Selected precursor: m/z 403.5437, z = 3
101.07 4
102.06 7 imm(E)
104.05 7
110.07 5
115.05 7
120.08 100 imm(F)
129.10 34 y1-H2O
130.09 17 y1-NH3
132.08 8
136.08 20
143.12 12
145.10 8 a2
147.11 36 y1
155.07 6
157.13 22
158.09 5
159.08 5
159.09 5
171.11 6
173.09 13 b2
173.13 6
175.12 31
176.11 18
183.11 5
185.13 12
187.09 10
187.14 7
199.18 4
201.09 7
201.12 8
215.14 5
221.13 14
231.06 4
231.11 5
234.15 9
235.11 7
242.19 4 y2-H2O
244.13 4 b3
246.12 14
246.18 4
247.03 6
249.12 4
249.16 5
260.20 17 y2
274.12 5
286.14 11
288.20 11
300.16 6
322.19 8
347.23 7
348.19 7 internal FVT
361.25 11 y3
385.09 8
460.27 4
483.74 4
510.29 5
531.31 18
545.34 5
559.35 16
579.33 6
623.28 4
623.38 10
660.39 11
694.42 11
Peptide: TAAENDFVTLK (99%)
Molecular formula: C53H85N13O19; Monoisotopic mass: 1207.6085 Da; Backbone bonds with an ion: 5 of 10; Observed mass: 1207.609 Da; Residues the ladder does not order: T1-A2, E4-V8

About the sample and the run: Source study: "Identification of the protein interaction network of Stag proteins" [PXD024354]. Taxonomy: Homo sapiens. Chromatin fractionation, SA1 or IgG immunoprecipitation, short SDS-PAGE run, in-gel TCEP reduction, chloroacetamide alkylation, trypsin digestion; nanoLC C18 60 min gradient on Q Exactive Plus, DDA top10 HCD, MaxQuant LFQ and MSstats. The sample: strain: HCT116 RAD21-mAID-mClover OsTIR1; material: chromatin-bound protein immunoprecipitate. Proteins were digested with trypsin. Fragment m/z values are singly charged equivalents where a charge could be assigned, and as recorded otherwise.